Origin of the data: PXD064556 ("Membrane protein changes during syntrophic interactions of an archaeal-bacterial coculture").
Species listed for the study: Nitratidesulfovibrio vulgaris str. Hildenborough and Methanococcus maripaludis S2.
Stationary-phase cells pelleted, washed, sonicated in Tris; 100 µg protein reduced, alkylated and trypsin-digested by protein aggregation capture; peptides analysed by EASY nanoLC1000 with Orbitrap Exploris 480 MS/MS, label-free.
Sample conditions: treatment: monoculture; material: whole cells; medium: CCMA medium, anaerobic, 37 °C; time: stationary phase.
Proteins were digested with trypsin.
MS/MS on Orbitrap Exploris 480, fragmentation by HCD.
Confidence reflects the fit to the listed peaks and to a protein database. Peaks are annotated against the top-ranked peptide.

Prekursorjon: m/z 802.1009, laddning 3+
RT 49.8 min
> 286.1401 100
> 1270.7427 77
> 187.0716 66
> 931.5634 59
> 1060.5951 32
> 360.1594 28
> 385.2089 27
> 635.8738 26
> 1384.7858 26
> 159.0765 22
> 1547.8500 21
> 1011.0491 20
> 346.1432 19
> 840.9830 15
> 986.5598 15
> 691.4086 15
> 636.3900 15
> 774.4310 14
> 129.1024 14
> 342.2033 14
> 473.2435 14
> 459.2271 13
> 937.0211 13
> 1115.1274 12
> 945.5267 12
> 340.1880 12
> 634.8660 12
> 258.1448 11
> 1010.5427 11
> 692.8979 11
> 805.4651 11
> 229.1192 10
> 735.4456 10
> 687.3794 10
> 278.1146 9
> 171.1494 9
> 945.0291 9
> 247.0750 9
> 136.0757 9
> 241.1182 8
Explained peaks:
  735.4456 y6+
  931.5634 y8+ +PV
  1270.7427 y11+ +PLE
  635.8738 y11++
  1384.7858 y12+ +N
  692.8979 y12++
  1547.8500 y13+ +Y
  774.4310 y13++
  945.0291 y16++ +DLI
  1010.5427 y17++ +M
  187.0716 b2+ +DA
  286.1401 b3+ +V
  385.2089 b4+ +V
  129.1024 y1-H2O+
  159.0765 a2+
  258.1448 a3+
  229.1192 internal DL
  247.0750 internal MD
  278.1146 internal YN
  340.1880 internal PLE
  342.2033 internal DLI
  346.1432 internal VMD
  360.1594 internal MDL
  459.2271 internal VMDL
  473.2435 internal MDLI
  136.0757 imm. Y
  945.5267 y16++ 13C
  1011.0491 y17++ 13C
Assignment: DAVVMDLIYNPLEPVFLKEAK [99%]
PTMs: none | Molecular formula: C112H178N24O32S | Calculated monoisotopic mass: 2403.2760 Da | Mass error: +2.0 ppm | Share of listed intensity explained: 80% | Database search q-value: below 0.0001 | Protein match: Shikimate dehydrogenase (NADP(+)) (aroE, Q6LYQ2) | Location: 216-236